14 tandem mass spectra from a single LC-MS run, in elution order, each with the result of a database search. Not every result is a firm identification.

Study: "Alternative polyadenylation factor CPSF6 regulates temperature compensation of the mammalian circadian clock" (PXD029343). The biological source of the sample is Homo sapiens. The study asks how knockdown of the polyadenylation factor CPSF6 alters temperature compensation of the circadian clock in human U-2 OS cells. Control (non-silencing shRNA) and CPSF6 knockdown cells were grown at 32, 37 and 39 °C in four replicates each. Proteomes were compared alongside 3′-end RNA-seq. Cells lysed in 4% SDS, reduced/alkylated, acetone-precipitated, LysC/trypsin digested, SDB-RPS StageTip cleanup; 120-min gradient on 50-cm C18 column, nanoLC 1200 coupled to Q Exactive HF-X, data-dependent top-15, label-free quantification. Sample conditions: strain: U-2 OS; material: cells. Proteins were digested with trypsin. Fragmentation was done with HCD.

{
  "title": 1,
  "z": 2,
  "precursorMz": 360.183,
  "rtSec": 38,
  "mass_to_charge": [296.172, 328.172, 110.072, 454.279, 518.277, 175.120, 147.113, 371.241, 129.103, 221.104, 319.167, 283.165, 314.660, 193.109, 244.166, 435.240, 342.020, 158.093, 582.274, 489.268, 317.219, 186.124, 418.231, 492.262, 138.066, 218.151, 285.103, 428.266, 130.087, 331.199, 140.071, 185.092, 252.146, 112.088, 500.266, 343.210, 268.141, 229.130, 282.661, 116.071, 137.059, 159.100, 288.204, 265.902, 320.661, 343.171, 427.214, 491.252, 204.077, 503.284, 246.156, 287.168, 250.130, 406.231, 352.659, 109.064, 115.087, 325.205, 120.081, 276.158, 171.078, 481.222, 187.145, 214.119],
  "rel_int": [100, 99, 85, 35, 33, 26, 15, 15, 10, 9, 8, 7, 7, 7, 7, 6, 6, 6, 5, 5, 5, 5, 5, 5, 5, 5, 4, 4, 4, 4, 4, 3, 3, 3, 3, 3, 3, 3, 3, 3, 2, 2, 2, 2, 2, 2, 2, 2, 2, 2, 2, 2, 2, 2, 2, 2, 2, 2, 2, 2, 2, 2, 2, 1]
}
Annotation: 147.113 is y1+, 129.103 is y1-H2O+, 244.166 is y2+, 489.268 is y5+, 418.231 is y4+, 130.087 is y1-NH3+, 331.199 is y3+
First choice: ETASSPK, probable
Calculated monoisotopic mass: 718.3497 Da

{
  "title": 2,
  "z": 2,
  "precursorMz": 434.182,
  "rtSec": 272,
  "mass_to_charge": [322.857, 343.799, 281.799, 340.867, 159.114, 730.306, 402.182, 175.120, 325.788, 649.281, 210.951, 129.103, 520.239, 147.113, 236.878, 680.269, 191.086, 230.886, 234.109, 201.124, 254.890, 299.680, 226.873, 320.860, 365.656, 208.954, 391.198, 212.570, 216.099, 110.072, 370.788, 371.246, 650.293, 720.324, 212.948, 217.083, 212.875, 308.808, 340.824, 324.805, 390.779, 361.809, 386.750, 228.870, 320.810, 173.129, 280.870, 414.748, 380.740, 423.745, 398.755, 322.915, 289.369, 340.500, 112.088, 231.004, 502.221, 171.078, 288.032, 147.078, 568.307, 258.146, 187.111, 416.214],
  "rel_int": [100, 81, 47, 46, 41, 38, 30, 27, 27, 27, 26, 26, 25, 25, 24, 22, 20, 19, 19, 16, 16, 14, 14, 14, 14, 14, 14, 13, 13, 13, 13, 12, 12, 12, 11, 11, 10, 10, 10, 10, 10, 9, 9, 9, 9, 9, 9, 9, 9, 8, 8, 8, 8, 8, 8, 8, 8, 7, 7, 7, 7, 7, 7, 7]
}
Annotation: 402.182 is prec-CH4SO++, 175.120 is y1+, 649.281 is y5+, 520.239 is y4+, 191.086 is a2+, 391.198 is y3+, 720.324 is y6+, 112.088 is immonium R-NH3
First choice: M(ox)AEESER, probable
Calculated monoisotopic mass: 866.3440 Da
Protein's organism: Homo sapiens

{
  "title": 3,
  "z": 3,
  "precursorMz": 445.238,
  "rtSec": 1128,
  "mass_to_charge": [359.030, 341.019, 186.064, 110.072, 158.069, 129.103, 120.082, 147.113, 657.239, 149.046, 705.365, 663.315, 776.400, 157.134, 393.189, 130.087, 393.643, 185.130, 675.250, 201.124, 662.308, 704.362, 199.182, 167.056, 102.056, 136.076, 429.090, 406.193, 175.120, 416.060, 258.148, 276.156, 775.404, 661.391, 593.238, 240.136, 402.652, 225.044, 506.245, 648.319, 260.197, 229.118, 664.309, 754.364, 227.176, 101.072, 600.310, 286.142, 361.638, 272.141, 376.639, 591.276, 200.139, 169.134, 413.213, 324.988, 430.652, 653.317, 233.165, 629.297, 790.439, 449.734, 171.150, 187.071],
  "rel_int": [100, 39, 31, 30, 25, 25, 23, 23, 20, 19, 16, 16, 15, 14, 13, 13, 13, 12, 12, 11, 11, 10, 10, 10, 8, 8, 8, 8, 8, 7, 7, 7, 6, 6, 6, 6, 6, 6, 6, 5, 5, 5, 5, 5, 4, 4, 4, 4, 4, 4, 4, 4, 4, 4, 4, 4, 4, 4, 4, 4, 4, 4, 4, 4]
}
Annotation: 129.103 is y1-H2O+, 147.113 is y1+, 130.087 is y1-NH3+, 102.056 is immonium E, 258.148 is b2+, 240.136 is b2-H2O+
First choice: KEASSSKTVPDGK, possible

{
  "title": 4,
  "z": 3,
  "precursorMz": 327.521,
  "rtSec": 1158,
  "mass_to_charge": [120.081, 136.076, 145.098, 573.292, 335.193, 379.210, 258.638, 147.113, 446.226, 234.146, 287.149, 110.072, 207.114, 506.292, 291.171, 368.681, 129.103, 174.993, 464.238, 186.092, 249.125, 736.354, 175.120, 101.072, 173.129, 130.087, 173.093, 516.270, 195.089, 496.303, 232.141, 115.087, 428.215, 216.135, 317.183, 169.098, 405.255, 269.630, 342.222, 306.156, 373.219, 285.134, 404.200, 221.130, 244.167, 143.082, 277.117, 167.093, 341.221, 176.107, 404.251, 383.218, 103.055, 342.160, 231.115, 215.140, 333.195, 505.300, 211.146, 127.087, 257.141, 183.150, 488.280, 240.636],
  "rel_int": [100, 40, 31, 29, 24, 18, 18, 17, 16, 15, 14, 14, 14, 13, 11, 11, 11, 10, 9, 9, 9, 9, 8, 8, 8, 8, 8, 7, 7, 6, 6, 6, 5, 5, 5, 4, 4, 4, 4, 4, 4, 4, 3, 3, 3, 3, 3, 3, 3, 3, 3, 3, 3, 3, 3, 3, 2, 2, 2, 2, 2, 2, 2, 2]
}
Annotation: 120.081 is immonium F, 335.193 is b6++, 110.072 is immonium H, 175.120 is y1+, 173.129 is a2+, 496.303 is y4+, 317.183 is y5++, 383.218 is y3+
First choice: TVFHLAHR, likely
Probably co-isolated: TAAYGHFGR, 3+, precursor 327.16. Ions: 173.093 is b2+, 232.141 is y2+, 379.210 is y3+, 516.270 is y4+, 573.292 is y5+, 736.354 is y6+

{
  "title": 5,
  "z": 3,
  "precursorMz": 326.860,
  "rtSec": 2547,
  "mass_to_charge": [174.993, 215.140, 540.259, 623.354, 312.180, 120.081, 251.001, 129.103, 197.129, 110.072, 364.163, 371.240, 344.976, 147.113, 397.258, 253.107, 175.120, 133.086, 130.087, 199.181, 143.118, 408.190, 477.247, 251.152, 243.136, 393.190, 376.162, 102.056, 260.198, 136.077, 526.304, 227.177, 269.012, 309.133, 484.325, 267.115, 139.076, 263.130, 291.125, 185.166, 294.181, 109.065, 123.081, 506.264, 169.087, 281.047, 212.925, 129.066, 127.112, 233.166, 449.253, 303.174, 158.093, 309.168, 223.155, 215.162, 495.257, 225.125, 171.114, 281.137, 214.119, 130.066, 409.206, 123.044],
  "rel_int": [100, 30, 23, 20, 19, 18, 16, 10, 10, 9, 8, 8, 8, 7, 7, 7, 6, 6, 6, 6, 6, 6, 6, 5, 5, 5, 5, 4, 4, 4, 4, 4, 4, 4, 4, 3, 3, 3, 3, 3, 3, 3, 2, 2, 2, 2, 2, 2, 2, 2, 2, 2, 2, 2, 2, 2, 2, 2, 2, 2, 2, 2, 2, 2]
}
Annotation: 215.140 is a2+, 623.354 is y5+, 312.180 is y5++, 129.103 is y1-H2O+, 110.072 is immonium H, 364.163 is internal PEH, 147.113 is y1+, 397.258 is y3+, 130.087 is y1-NH3+, 477.247 is internal LPEH, 243.136 is b2+, 102.056 is immonium E, 260.198 is y2+, 526.304 is y4+, 303.174 is y5-H2O++, 225.125 is b2-H2O+
First choice: LELPEHLK, confident
Calculated monoisotopic mass: 977.5546 Da
Protein's organism: Homo sapiens

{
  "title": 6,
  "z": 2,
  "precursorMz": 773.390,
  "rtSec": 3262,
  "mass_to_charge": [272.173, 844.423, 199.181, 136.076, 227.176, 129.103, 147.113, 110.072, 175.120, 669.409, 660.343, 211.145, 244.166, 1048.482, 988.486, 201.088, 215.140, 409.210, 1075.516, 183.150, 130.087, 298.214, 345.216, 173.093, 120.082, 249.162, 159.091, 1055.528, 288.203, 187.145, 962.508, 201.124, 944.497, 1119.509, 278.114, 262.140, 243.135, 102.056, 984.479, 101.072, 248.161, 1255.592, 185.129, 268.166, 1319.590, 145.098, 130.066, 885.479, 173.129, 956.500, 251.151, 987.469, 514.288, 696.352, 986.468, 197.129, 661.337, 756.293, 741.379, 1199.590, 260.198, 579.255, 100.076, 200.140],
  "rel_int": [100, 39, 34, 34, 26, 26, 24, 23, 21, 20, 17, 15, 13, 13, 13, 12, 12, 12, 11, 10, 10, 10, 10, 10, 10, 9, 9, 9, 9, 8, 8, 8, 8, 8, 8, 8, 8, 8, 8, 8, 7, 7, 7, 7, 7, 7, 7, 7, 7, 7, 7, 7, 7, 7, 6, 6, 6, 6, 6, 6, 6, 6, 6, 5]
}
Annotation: 844.423 is y7+, 199.181 is a2+, 227.176 is b2+, 129.103 is y1-H2O+, 147.113 is y1+, 660.343 is y5+, 1048.482 is y9+, 130.087 is y1-NH3+, 298.214 is b3+, 159.091 is immonium W, 1119.509 is y10+, 102.056 is immonium E, 984.479 is y9-CH4SO+, 248.161 is y2+, 1319.590 is y12+
First choice: LLAEAGM(ox)PSPEWTK, confident
Calculated monoisotopic mass: 1544.7545 Da
Protein's organism: Homo sapiens

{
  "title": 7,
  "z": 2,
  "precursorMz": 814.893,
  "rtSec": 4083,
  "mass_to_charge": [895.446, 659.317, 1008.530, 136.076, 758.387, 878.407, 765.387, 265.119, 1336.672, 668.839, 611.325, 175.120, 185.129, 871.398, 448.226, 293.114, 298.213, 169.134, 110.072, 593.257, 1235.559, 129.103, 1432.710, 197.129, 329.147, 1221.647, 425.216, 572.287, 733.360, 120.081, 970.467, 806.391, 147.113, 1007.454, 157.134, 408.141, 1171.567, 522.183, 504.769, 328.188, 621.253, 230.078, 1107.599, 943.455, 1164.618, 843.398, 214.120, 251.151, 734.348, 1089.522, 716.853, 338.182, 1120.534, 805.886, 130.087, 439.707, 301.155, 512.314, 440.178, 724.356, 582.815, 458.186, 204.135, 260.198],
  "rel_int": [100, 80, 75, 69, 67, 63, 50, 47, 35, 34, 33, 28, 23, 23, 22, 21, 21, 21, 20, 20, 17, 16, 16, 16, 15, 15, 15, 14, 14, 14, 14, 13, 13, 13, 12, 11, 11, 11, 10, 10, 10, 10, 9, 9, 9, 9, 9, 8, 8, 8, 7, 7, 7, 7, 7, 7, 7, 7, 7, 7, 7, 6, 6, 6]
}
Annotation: 136.076 is immonium Y, 265.119 is a2+, 1336.672 is y11+, 668.839 is y11++, 611.325 is y10++, 293.114 is b2+, 129.103 is y1-H2O+, 1221.647 is y10+, 733.360 is y12++, 806.391 is prec-NH3++, 147.113 is y1+, 408.141 is b3+, 805.886 is prec-H2O++, 130.087 is y1-NH3+, 724.356 is y12-H2O++, 260.198 is y2+
First choice: YEDDKKEWAGM(ox)LK, probable
Calculated monoisotopic mass: 1627.7552 Da
Protein's organism: Homo sapiens

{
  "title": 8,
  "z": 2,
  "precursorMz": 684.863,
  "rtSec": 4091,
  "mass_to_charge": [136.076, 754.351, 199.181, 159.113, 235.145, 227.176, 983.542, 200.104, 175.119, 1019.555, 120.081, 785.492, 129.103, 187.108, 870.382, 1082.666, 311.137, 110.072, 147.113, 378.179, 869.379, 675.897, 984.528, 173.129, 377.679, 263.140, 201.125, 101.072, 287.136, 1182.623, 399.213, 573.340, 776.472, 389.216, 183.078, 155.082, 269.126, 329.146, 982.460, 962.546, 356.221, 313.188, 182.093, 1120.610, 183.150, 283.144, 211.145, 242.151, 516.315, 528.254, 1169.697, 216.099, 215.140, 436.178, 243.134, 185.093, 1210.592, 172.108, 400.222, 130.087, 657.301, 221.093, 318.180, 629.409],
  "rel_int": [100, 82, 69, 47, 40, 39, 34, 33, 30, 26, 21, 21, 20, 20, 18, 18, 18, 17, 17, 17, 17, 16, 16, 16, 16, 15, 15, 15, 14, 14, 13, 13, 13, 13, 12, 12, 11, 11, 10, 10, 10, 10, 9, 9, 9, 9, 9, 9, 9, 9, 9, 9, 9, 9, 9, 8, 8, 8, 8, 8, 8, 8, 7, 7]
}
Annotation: 136.076 is immonium Y, 159.113 is a2+, 1019.555 is y9+, 120.081 is immonium F, 129.103 is y1-H2O+, 187.108 is b2+, 147.113 is y1+, 101.072 is immonium Q, 1182.623 is y10+, 776.472 is y6+, 962.546 is y8+, 516.315 is y4+, 130.087 is y1-NH3+, 629.409 is y5+
First choice: SVYGGEFIQQLK, confident
Calculated monoisotopic mass: 1367.7085 Da
Protein's organism: Homo sapiens
Probably co-isolated: QASPSIVIALAGNK, 2+, precursor 684.90. Ions: 200.104 is b2+, 287.136 is b3+, 318.180 is y3+, 389.216 is y4+, 573.340 is y6+, 785.492 is y8+, 1082.666 is y11+, 1169.697 is y12+

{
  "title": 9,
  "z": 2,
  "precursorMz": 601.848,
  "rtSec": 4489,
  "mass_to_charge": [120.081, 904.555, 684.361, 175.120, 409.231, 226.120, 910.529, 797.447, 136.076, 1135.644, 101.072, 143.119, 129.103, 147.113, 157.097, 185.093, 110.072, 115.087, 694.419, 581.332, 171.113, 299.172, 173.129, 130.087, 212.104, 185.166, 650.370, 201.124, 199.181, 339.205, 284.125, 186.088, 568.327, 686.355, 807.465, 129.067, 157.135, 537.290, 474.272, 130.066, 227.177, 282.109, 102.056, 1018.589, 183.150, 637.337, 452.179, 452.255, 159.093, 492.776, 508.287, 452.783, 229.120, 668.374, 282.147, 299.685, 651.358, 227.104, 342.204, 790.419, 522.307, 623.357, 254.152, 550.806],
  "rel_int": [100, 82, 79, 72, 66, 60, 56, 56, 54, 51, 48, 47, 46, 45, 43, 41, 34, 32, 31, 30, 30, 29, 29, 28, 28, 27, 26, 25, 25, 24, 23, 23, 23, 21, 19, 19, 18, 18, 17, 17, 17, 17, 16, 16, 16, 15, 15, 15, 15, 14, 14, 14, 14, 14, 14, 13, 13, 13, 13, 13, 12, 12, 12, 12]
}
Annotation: 120.081 is immonium F, 904.555 is y8+, 129.103 is y1-H2O+, 147.113 is y1+, 157.097 is a2+, 185.093 is b2+, 694.419 is y6+, 581.332 is y5+, 130.087 is y1-NH3+, 282.109 is b3-NH3+, 1018.589 is y9+, 452.783 is y8++
First choice: SPNPLLTFSVK, confident
Calculated monoisotopic mass: 1201.6707 Da
Protein's organism: Homo sapiens

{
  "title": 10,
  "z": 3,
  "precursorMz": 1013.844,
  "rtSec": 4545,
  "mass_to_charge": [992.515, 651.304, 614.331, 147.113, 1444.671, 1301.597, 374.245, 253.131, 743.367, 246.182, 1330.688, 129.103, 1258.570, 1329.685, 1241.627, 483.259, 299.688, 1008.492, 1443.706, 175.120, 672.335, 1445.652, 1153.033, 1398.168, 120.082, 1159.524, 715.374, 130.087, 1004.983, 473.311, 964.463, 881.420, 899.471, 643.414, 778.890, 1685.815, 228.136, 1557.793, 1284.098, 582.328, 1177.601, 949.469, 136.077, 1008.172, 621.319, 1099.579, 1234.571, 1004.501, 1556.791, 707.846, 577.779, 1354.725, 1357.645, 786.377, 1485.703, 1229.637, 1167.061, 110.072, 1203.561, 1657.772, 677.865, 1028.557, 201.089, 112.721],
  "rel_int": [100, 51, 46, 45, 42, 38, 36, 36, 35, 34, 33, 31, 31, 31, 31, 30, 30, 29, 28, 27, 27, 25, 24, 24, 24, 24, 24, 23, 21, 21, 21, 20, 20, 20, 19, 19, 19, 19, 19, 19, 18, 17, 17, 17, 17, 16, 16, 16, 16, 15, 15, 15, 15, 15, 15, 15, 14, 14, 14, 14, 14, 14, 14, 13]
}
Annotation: 992.515 is prec-CH4SO+++, 651.304 is b13++, 147.113 is y1+, 1301.597 is b13+, 374.245 is y4+, 743.367 is b15++, 246.182 is y2+, 129.103 is y1-H2O+, 1241.627 is y12+, 672.335 is b6+, 130.087 is y1-NH3+, 473.311 is y5+, 899.471 is b9+, 643.414 is y7+, 778.890 is b16++, 1685.815 is b17+, 228.136 is internal GGL, 1284.098 is b25++, 1008.172 is prec-NH3+++, 621.319 is y12++, 1234.571 is b24++, 1004.501 is y20-H2O++, 707.846 is b14++, 577.779 is b12-H2O++, 1354.725 is y13+, 786.377 is b8+, 1485.703 is b15+, 110.072 is immonium H, 677.865 is y13++
First choice: RLEASDGGLDSAELAAELGM(ox)EHQAVVGAVK, confident
Calculated monoisotopic mass: 3038.4979 Da
Protein's organism: Homo sapiens

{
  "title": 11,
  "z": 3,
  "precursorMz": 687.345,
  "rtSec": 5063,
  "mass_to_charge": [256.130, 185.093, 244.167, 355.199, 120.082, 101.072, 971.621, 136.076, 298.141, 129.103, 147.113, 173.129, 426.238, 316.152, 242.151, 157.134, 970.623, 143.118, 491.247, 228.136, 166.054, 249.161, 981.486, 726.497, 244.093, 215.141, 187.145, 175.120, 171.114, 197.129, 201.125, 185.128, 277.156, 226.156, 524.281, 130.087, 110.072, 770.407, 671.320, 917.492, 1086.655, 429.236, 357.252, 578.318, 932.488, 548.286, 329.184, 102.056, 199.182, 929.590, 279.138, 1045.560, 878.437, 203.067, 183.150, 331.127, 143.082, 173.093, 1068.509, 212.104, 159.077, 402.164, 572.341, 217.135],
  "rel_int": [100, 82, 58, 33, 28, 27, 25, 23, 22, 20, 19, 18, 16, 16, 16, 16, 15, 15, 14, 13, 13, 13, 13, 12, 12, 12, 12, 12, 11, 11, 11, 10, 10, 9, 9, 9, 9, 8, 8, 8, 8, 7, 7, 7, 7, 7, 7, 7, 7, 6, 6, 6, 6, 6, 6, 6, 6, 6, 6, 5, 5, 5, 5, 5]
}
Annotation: 120.082 is immonium F, 136.076 is immonium Y, 298.141 is b3-H2O+, 316.152 is b3+, 491.247 is y8++, 981.486 is y8+, 175.120 is y1+, 524.281 is y4+, 671.320 is y5+, 917.492 is y8-CH4SO+, 429.236 is b4+, 203.067 is b2+, 1068.509 is y9+
First choice: DSIIYLTADSPNVM(ox)TTFR, probable
Calculated monoisotopic mass: 2058.9932 Da
Protein's organism: Homo sapiens

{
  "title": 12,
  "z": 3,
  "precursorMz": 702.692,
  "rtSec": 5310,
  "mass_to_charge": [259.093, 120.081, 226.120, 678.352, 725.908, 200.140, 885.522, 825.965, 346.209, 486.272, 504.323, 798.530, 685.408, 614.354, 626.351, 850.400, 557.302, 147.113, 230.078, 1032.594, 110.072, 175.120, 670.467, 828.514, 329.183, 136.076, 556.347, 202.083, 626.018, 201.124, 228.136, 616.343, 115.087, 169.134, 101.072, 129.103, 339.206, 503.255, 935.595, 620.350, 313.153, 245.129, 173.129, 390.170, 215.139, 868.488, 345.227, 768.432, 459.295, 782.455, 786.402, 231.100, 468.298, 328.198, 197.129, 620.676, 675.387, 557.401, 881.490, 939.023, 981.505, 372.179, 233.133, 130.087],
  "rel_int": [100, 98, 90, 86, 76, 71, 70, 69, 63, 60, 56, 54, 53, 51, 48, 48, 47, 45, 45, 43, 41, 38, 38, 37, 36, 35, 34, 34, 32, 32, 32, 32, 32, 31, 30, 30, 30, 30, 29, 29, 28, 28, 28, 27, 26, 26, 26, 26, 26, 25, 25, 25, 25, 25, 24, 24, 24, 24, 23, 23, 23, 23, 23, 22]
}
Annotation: 678.352 is y6+, 614.354 is y6-CH4SO+, 850.400 is y8+, 147.113 is y1+, 616.343 is b5+, 129.103 is y1-H2O+, 503.255 is b4+, 390.170 is b3+, 786.402 is y8-CH4SO+, 197.129 is b2-CH4SO+, 233.133 is a2+, 130.087 is y1-NH3+
First choice: M(ox)IELLADNINLGDPSSM(ox)LK, probable
Calculated monoisotopic mass: 2105.0384 Da
Protein's organism: Homo sapiens

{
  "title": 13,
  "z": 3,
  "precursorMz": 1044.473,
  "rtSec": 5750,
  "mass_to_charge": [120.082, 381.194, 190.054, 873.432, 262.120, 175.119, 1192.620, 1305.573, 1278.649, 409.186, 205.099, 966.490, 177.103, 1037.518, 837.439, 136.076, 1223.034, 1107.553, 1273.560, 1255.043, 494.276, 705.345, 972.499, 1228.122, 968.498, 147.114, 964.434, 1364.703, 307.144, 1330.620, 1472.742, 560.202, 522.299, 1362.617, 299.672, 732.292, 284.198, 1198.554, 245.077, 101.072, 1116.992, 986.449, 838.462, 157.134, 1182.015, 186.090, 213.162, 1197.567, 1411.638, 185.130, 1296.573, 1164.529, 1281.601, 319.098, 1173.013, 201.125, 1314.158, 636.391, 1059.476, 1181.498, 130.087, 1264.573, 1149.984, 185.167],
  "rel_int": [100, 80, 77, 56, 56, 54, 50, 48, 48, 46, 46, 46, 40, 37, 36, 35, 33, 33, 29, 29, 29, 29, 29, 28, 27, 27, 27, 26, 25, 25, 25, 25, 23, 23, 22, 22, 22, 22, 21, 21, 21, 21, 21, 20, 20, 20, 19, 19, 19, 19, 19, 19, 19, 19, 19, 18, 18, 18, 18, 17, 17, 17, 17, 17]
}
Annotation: 120.082 is immonium F, 381.194 is a4+, 262.120 is b3+, 1305.573 is y22++, 409.186 is b4+, 205.099 is b2+, 177.103 is a2+, 1255.043 is y21++, 147.114 is y1+, 101.072 is immonium Q, 1116.992 is y19++, 986.449 is y17-NH3++, 1296.573 is y22-H2O++, 1173.013 is y20-NH3++, 1059.476 is y18++, 1181.498 is y20++, 130.087 is y1-NH3+
First choice: GFGFITFEDEQSVDQAVNM(ox)HFHDIM(ox)GK, probable
Calculated monoisotopic mass: 3130.3801 Da
Protein's organism: Homo sapiens

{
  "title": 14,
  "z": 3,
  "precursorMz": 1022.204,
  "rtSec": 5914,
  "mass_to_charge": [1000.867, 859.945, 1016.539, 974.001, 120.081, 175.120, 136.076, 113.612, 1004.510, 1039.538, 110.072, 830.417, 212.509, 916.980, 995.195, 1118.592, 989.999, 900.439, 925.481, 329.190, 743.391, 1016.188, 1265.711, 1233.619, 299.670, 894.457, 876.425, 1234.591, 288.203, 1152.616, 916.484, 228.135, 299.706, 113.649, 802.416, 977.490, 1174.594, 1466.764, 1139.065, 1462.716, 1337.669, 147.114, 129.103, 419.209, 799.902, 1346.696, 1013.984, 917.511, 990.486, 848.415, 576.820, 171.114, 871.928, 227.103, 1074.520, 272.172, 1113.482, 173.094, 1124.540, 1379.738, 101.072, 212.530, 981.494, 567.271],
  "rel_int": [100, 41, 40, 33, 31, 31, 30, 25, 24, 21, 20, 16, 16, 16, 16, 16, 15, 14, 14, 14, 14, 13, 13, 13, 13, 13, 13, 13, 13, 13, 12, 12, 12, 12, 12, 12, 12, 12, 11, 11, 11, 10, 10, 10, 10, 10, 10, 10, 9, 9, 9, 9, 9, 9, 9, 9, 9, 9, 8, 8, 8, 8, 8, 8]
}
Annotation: 1000.867 is prec-CH4SO+++, 859.945 is b16++, 1016.539 is prec-NH3+++, 974.001 is b18++, 175.120 is y1+, 1004.510 is y19-H2O++, 1039.538 is b9+, 110.072 is immonium H, 916.980 is b17++ isotope, 1118.592 is y10+, 900.439 is y17++, 329.190 is b3+, 1016.188 is prec-H2O+++, 1265.711 is b11+, 1233.619 is y11+, 288.203 is y2+, 1152.616 is b10+, 916.484 is b17++, 228.135 is internal LGG, 802.416 is b15++, 1466.764 is b14+, 799.902 is y14++, 1346.696 is y12+, 917.511 is y8+, 576.820 is b10++, 171.114 is internal LG, 871.928 is y16++, 227.103 is internal PE, 1074.520 is b20++, 173.094 is b2+, 1379.738 is b13+, 101.072 is immonium Q
First choice: ATRPEELLELLGGSHDLDSNQAAM(ox)VLIR, confident
Calculated monoisotopic mass: 3063.5659 Da
Protein's organism: Homo sapiens